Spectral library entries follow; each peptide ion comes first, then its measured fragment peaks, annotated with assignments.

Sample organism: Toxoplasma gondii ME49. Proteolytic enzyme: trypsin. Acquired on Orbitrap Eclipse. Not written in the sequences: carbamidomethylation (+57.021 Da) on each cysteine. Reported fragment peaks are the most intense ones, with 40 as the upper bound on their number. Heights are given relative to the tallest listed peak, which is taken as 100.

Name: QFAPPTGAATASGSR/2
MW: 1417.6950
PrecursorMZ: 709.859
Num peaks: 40
110.0705 14
136.0750 5
181.5239 4
185.1643 7
204.1334 5
230.1286 4
231.1124 5
248.1386 6 a2
258.0910 4
258.1227 5 b2-H2O
276.1335 7 b2
299.1382 5
307.1429 7
329.1611 7 b3-H2O
330.1450 7 b3-NH3
347.1707 11 b3
409.6942 4
418.1982 6
447.1660 5
488.2464 11 y11++
536.7736 100 y12++
559.2310 5
578.2921 4 y6
649.3258 4 y7
700.8516 14 p-H2O++
720.3644 5 y8
777.3882 10 y9
873.3994 6
878.4335 8 y10
957.4891 4
972.4569 4
975.4849 36 y11
1015.4603 4
1016.4559 4
1072.5382 59 y12
1143.5784 20 y13
1179.5190 4
1187.5959 4
1206.5687 9
1215.5834 8
How sure: 0.99

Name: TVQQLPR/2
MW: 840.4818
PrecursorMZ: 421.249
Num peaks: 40
74.0599 9 a1
84.0443 11 immonium Q-NH3
84.0807 6
86.0963 15 immonium L/I
101.0708 20 immonium Q
110.0710 8
116.0702 2
119.0816 5
120.0807 5
123.9885 4
128.1068 5
129.1020 12
130.0857 4
136.0757 6
147.1127 5
155.1176 3
173.1285 100 a2
175.1190 16 y1
201.1233 14 b2
210.0253 63
212.1033 2
239.1138 4
240.0980 7
255.1454 15 y2-NH3
257.1246 8 int. QQ
272.1717 26 y2
294.1805 3
303.6716 3
312.1849 24
352.1982 4
368.2283 3 y3-NH3
370.2081 4 int. QQL
385.2557 12 y3
496.2875 4 y4-NH3
513.3146 24 y4
580.3162 4
623.3613 11
624.3463 19 y5-NH3
641.3720 84 y5
740.4407 4 y6
How sure: 0.99

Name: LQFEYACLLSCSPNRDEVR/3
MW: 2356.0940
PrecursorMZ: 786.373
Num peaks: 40
120.0804 10 immonium F
129.1018 6
131.1174 10
136.0753 9 immonium Y
147.1127 6
175.1189 13 y1
181.4982 12
201.1229 5 int. LS
208.0970 4
221.1275 6
225.1237 9 b2-NH3
228.1350 4
232.1394 5
242.1503 28 b2
274.1865 8 y2
288.2042 8
328.1170 4
403.2323 5 y3
518.2571 5 b4
635.8812 4
657.3671 13
666.8253 6 y11++
723.3646 4 y12++
742.6715 5
803.3768 15 y13++
814.4415 4
838.8969 16 y14++
839.4000 19 y14++ iso1
874.4316 9
889.4554 5
913.5319 5
920.4306 20 b15++
920.9342 29 b15++ iso1
984.9530 20 y16++
985.4511 27 y16++ iso1
1058.4851 61 y17++
1058.9866 100 y17++ iso1
1094.4768 7
1114.0188 6
1114.5068 9 y9-H2O
How sure: 0.99